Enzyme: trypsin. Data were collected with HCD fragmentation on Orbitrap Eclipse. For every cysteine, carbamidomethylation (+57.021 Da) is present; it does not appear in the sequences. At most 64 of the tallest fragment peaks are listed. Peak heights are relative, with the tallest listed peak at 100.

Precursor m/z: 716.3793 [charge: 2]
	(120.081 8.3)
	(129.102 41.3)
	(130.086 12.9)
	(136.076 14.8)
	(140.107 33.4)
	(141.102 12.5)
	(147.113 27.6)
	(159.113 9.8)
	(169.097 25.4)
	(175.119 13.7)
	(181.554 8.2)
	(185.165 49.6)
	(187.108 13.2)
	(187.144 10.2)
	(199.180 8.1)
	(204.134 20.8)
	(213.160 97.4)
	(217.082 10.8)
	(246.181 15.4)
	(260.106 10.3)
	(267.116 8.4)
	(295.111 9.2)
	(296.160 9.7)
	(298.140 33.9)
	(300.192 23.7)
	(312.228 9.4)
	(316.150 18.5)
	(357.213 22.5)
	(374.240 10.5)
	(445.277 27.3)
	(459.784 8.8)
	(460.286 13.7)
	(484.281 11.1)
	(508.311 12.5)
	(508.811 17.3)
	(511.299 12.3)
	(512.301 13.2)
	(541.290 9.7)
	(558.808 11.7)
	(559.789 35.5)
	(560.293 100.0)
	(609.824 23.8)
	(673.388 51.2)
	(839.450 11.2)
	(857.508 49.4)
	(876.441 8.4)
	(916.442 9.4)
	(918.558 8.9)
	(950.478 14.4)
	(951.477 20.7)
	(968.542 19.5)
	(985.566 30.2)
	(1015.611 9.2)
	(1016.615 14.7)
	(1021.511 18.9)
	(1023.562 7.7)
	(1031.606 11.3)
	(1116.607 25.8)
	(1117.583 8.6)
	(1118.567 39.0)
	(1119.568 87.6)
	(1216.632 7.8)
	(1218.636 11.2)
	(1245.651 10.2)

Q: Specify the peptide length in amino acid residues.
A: The peptide is 12 residues long.

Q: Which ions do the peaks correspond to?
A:
147.11	y1 +K
246.18	y2 +V
374.24	y3 +Q
445.28	y4 +A
673.39	y6 +LD
857.51	y7 +K(prop)
985.57	y8 +Q
1116.61	y9 +M
558.81	y9^2+
1245.65	y10 +E
187.11	b2 +VS
316.15	b3 +E
129.10	y1-18
130.09	y1-17
357.21	y3-17
968.54	y8-17
484.28	y8-18^2+
169.10	b2-18
298.14	b3-18
159.11	a2

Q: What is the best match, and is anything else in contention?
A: VSEMQK(prop)LDAQVK (prob. 90%)